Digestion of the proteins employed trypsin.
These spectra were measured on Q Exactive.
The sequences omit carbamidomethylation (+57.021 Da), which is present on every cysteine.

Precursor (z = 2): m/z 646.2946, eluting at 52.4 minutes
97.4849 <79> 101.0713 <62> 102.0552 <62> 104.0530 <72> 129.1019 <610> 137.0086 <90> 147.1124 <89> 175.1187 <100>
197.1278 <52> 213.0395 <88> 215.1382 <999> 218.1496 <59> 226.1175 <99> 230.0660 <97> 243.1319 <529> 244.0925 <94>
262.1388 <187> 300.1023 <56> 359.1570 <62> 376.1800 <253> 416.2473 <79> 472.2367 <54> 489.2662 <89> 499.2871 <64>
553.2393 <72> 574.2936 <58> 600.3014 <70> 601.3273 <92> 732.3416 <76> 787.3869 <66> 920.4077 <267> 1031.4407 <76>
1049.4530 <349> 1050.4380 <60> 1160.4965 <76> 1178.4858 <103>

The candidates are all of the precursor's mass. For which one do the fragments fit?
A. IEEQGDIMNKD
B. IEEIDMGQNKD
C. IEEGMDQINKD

The peptide is IEEGMDQINKD (C). Number of matched b and y ions: 6 for A, 6 for B and 8 for C.

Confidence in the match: very strong, 99%
Interpreted peaks:
101.0713  imm. Q
102.0552  imm. E
104.0530  imm. M
215.1382  a2+
243.1319  b2+
244.0925  int DQ
262.1388  y2+
359.1570  y3-NH3+
376.1800  y3+
472.2367  y4-NH3+
489.2662  y4+
600.3014  y5-NH3+
732.3416  y6+
920.4077  y8+
1031.4407  y9-H2O+
1049.4530  y9+
1160.4965  y10-H2O+
1178.4858  y10+